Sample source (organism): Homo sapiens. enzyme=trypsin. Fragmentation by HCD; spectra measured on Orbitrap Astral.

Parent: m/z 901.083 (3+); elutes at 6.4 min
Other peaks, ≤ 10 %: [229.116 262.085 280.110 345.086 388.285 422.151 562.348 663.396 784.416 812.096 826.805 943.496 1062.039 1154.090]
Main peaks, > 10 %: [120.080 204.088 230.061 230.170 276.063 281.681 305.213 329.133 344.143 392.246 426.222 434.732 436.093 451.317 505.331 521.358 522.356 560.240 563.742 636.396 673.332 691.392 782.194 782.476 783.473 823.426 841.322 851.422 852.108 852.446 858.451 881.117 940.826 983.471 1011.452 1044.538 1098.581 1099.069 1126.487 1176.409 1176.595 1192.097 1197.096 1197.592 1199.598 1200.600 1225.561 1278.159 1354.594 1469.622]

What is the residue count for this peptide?
Number of residues: 18.

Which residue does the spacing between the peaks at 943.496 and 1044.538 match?
The peaks are 101.042 apart, matching threonine (T) with residue mass 101.048.

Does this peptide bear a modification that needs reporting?
Yes. On the peptide: a TMTpro tag on the N-terminus, carbamidomethylation on C5, carbamidomethylation on C6, carbamidomethylation on C14 and a TMTpro tag on K18.

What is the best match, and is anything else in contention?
{"(+304.21)-SLGEC(+57.02)C(+57.02)DVEDSTTC(+57.02)FNAK(+304.21)": "99%"}

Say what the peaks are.
120.080 is immonium F | 229.116 is VE internal | 262.085 is TC(+57.02) internal | 276.063 is C(+57.02)D internal | 305.213 is intact tag | 344.143 is DVE internal | 392.246 is b1 | 422.151 is C(+57.02)FN internal | 436.093 is C(+57.02)C(+57.02)D internal | 451.317 is y1 | 505.331 is b2 | 522.356 is y2 | 562.348 is b3 | 636.396 is y3 | 663.396 is a4 | 691.392 is b4 | 783.473 is y4 | 823.426 is a5 | 851.422 is b5 | 943.496 is y5 | 1011.452 is b6 | 1044.538 is y6 | 1126.487 is b7 | 1225.561 is b8 | 1354.594 is b9 | 1469.622 is b10